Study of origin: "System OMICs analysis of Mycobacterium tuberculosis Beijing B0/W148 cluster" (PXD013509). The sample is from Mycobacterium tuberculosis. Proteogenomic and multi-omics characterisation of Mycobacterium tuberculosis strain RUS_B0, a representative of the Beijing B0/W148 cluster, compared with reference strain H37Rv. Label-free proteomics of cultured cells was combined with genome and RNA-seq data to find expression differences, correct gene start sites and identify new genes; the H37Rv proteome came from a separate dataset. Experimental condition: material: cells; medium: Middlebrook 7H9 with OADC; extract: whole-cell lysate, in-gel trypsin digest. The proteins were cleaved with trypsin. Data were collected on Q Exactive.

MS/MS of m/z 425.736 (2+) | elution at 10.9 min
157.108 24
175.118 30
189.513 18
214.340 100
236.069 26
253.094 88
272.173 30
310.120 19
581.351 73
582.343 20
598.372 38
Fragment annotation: 253.094 -> b2, 581.351 -> y5-NH3, 598.372 -> y5, 175.118 -> y1, 272.173 -> y2, 157.108 -> y1-H2O, 310.120 -> b3
Top candidate: DHGLRPR (prob. 99%)
PTMs: none | Monoisotopic mass: 849.4569 Da | Bond coverage: 4 of 6 | Observed mass: 849.457 Da